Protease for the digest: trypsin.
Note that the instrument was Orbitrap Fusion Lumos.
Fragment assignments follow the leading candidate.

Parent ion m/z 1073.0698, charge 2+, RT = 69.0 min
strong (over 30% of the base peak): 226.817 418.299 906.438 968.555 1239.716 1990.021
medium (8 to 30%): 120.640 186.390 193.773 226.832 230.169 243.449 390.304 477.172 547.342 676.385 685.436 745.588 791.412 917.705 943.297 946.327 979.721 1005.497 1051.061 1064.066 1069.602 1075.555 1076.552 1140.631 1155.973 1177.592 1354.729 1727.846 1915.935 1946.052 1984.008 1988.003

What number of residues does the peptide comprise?
17 residues long.

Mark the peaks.
y6 = 685.436; y9 +PGE = 968.555; y10 +T = 1069.602; y11 +A = 1140.631; y12 +V = 1239.716; y13 +D = 1354.729; y16 +EED = 1727.846; b1 +[+304.2071]-L = 418.299; b2 +E = 547.342; b3 +E = 676.385; b4 +D = 791.412; b5 +D = 906.438; b7 +VA = 1076.552; b8 +T = 1177.592; a1 = 390.304; precursor-18^2+ = 1064.066

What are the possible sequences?
#1 [+304.2071]-LEEDDVATPGEGQVLLR - 99%

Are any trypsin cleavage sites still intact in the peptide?
Missed sites: 0.

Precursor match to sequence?
Taking 1073.0716 as the calculated m/z, the error equals -1.6 ppm.

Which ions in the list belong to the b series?
b1, b2, b3, b4, b5, b7 and b8.

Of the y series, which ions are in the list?
y6, y9, y10, y11, y12, y13 and y16.